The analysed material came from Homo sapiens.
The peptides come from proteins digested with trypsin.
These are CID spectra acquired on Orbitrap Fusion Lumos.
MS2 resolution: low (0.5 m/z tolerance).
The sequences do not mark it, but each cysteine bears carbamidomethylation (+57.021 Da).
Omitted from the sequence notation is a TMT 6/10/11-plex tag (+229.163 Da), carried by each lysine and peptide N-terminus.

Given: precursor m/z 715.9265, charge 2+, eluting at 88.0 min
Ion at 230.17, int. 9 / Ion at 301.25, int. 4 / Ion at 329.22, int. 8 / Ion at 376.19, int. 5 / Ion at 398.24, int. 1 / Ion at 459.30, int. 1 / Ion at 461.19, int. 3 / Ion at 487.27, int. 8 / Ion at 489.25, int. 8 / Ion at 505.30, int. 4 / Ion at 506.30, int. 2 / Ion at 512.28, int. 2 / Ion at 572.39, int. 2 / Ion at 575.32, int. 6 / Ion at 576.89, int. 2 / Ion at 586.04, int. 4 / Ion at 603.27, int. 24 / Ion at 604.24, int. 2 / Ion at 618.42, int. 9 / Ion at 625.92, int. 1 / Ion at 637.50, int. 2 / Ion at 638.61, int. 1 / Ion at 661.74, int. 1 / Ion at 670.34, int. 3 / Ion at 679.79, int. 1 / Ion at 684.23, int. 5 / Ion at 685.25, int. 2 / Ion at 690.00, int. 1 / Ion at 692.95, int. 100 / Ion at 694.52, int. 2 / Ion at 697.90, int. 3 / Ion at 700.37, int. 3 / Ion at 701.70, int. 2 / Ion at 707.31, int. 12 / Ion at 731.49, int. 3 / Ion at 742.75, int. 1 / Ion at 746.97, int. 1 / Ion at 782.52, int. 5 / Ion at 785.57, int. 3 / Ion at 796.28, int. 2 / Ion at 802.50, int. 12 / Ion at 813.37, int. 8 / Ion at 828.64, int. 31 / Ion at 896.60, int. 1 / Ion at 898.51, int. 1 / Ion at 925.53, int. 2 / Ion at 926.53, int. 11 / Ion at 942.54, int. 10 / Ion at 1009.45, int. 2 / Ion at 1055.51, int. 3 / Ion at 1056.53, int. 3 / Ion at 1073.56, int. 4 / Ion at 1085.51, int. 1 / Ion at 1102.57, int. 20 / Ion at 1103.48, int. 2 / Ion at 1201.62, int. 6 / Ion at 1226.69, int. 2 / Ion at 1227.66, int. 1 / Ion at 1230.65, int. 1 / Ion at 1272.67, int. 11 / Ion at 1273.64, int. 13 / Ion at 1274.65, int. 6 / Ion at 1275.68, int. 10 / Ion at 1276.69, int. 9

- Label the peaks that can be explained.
  376.19 [y(1)+], 505.30 [y(2)+], 618.42 [y(3)+], 731.49 [y(4)+], 828.64 [y(5)+], 942.54 [y(6)+], 1102.57 [y(7)+], 329.22 [b(1)+], 489.25 [b(2)+], 603.27 [b(3)+], 700.37 [b(4)+], 813.37 [b(5)+], 926.53 [b(6)+], 1055.51 [b(7)+], 487.27 [y(2)-H2O+], 796.28 [b(5)-NH3+], 301.25 [a(1)+], 461.19 [a(2)+], 575.32 [a(3)+], 604.24 [b(3)+ isotope], 1103.48 [y(7)+ isotope]

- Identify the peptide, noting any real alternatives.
  VCNPIIT[+27.9949]K - good

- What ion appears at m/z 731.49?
  The peak at m/z 731.49 belongs to y(4)+, i.e. the last 4 residues (IITK), charge 1+.

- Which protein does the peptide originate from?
  Heat shock cognate 71 kDa protein (HSPA8, P11142), residues 602 to 609.

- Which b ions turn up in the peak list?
  b1, b2, b3, b4, b5, b6 and b7.